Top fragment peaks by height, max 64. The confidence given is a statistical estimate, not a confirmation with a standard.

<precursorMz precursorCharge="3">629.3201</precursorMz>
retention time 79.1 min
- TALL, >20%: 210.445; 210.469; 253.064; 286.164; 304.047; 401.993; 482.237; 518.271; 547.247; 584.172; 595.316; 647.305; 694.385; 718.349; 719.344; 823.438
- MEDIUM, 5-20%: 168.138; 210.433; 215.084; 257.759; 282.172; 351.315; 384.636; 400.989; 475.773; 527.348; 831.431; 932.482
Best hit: NPAQALVEMTLAEQQSR
Probability correct: 0.99
Mods: none | Precursor error: +1.1 ppm | Matched intensity: 38% | Bonds covered: 9 of 16 | From protein: Serine-threonine phosophatase 2C (PP2C) (TGME49_231850, A0A125YZ64) | Residues: 297-313 | Measured neutral mass: 1884.938 Da | Residues whose order the peaks leave open: N1-A5, Q14-R17
Fragment matches: {"y6": 718.349, "y5": 647.305, "b8": 823.438, "b6": 595.316, "y4": 518.271, "b7": 694.385, "b5": 482.237, "y7": 831.431, "y8": 932.482}

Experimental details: In terms of species, the sample is from Toxoplasma gondii. Enzyme: trypsin. Data were collected on Q Exactive HF.